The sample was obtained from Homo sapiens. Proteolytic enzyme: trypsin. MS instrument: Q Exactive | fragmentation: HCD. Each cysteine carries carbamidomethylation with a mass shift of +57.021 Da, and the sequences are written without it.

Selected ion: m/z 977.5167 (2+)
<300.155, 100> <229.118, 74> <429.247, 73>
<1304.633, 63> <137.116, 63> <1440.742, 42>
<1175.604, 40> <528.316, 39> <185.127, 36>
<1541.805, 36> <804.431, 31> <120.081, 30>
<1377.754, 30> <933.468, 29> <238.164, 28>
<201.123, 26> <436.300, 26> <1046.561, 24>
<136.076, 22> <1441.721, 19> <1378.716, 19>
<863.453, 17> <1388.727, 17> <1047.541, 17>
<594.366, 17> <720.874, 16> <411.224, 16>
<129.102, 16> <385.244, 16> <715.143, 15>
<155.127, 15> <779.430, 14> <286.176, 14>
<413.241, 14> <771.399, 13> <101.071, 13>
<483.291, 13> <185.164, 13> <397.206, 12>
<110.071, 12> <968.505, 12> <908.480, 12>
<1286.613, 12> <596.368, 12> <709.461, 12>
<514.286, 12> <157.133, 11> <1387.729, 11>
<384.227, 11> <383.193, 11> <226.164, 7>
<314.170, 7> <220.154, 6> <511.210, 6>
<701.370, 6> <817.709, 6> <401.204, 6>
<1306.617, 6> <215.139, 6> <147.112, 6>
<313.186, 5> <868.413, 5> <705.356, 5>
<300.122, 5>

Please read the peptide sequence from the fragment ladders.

Precursor (2+) at m/z 977.5167: neutral mass 1953.019 Da.

y ladder (C-terminus first), start = water + proton (19.018):
y1 185.127: +166.109 = R(+10.01)
y3 429.247: +244.120 = a gap, perhaps F + P, or L/I + M
y4 528.316: +99.069 = V
y6 804.431: +276.115 = a gap, perhaps E + F
y7 933.468: +129.037 = E
y8 1046.561: +113.093 = L/I
y9 1175.604: +129.043 = E
y10 1304.633: +129.029 = E
y11 1440.742: +136.109 = K(+8.01)
y12 1541.805: +101.063 = T
Gap from the last y ion to MH+: 412.22 = unidentified residues

Start at 1.007 (a proton) and follow the b series from the N-terminus:
b2 229.118: +228.111 = a gap, perhaps D + L/I, or E + V, or M + P
b3 300.155: +71.037 = A
b4 413.241: +113.086 = L/I
b5 514.286: +101.045 = T
b7 779.430: +265.144 = a gap, perhaps H + K
b8 908.480: +129.050 = E

Together the steps give [228.111]ALTK(+8.01)EELE[276.115]V[244.120]R(+10.01), with each open stretch written as its mass. L stands for leucine or isoleucine, which have the same mass.

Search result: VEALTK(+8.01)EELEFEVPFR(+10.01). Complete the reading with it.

228.111 Da is VE, whose residues add up to 228.111.
276.115 Da is FE, whose residues add up to 276.111.
244.120 Da is PF, whose residues add up to 244.121.
Peptide mass: 1953.021 Da (calculated).

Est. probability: 99%
Fragment assignments: y1 at 185.127 | y3 at 429.247 | y4 at 528.316 | y6 at 804.431 | y7 at 933.468 | y8 at 1046.561 | y9 at 1175.604 | y10 at 1304.633 | y11 at 1440.742 | y11++ at 720.874 | y12 at 1541.805 | y12++ at 771.399 | y14++ at 863.453 | b2 at 229.118 | b3 at 300.155 | b4 at 413.241 | b5 at 514.286 | b7 at 779.430 | b8 at 908.480 | y10-H2O at 1286.613 | b12-NH3++ at 705.356 | a2 at 201.123 | a4 at 385.244 | precursor-H2O++ at 968.505 | internal LT at 215.139 | internal TK(+8.01)-H2O at 220.154 | internal TK(+8.01) at 238.164 | internal ALT at 286.176 | internal EAL at 314.170 | immonium F at 120.081